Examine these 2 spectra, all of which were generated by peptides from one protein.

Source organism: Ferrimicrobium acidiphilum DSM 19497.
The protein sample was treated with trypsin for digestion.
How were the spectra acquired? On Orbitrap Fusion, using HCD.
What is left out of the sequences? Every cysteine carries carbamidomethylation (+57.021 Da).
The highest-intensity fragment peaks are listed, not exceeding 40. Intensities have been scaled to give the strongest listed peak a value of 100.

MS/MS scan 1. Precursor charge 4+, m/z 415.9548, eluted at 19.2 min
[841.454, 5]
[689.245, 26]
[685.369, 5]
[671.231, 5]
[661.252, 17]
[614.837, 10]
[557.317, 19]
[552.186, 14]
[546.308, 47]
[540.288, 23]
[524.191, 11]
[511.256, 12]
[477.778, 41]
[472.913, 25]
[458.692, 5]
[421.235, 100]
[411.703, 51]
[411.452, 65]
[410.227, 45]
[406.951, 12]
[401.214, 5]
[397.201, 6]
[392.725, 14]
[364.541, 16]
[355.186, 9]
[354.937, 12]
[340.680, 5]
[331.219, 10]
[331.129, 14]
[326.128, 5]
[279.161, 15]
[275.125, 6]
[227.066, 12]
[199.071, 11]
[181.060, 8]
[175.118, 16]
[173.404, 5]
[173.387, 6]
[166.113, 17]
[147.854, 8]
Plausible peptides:
- EDGMHHLGGAVPERR	confident, 99%
Annotated peaks:
166.11: y2(2+)
175.12: y1
227.07: b2-H2O
275.13: HH internal
279.16: y4(2+)
326.13: GMH internal
331.22: y2
340.68: y12(4+)
354.94: y13(4+)
355.19: y13(4+)+i
364.54: y10(3+)
392.73: y7(2+)
410.23: y11(3+)
411.45: parent-H2O(4+)
411.70: parent-NH3(4+)
421.24: y8(2+)
458.69: b9-H2O(2+)
472.91: y13(3+)
477.78: y9(2+)
511.26: y14(3+)
540.29: y4-NH3
546.31: y10(2+)
552.19: b5-H2O
557.32: y4
614.84: y11(2+)
689.25: b6-H2O
841.45: y8

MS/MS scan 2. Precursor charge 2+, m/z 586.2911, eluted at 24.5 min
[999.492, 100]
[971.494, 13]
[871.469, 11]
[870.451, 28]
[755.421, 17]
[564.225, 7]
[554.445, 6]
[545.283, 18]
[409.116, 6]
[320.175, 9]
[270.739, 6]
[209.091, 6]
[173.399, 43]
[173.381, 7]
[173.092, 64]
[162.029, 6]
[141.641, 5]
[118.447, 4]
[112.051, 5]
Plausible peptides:
- YRPQPIDEPG	confident, 99%
Annotated peaks:
173.09: y2
320.18: b2
545.28: b4
755.42: b6
870.45: b7
971.49: a8
999.49: b8

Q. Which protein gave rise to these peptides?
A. Esterase EstB (estB, A0A0D8FW47).

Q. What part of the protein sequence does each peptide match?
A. EDGMHHLGGAVPERR (249-263), YRPQPIDEPG (325-334).

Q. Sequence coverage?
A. Coverage 6% (25/407 residues).